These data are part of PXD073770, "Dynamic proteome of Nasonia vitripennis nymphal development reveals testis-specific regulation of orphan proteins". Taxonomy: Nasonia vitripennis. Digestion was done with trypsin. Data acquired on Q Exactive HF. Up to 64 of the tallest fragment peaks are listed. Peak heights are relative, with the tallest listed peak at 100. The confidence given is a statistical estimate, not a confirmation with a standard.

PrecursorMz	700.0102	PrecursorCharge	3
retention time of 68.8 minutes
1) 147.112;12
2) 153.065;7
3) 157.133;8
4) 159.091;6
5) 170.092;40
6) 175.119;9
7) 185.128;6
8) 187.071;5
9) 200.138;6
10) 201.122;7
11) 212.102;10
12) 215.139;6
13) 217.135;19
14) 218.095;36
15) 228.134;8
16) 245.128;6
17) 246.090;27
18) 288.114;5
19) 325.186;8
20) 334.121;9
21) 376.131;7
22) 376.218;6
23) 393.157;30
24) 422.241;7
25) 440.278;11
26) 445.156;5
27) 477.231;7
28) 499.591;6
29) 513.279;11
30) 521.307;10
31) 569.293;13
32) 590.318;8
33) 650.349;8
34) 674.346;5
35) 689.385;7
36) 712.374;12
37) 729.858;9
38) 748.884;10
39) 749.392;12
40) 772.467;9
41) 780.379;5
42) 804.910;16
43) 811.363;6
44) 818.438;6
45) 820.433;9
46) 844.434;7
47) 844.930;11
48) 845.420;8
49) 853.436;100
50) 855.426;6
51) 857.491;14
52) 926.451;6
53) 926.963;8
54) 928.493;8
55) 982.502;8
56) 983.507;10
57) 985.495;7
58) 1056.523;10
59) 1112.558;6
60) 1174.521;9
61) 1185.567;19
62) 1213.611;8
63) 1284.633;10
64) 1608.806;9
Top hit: NMFPPNLVEAC(cam)IAQHQTK
Reliability: 0.99
Modified residues: carbamidomethylation on C11
Calculated mass: 2097.0136 Da
Precursor mass error: -2.3 ppm
Backbone bonds with an ion: 11 of 17
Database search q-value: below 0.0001
Stretches of unproven order: N1-M2, P5-L7, C11-I12, A13-Q14, Q16-T17
Assigned peaks:
- 147.112: y1+
- 157.133: int(IA-CO)
- 185.128: int(IA)
- 200.138: int(NL-CO)
- 212.102: int(PN)
- 217.135: int(FP-CO)
- 218.095: a2+
- 228.134: int(NL)
- 245.128: int(FP)
- 246.090: b2+
- 325.186: int(PNL)
- 376.131: b3-NH3+
- 376.218: y3+
- 393.157: b3+
- 422.241: int(PPNL)
- 513.279: y4+
- 521.307: int(PPNLV)
- 569.293: y15+++
- 650.349: int(PPNLVE)
- 712.374: y6+
- 804.910: y14++
- 844.434: y15-H2O++
- 844.930: y15-NH3++
- 853.436: y15++
- 926.963: y16++
- 985.495: y8+
- 1056.523: y9+
- 1185.567: y10+
- 1284.633: y11+
- 1608.806: y14+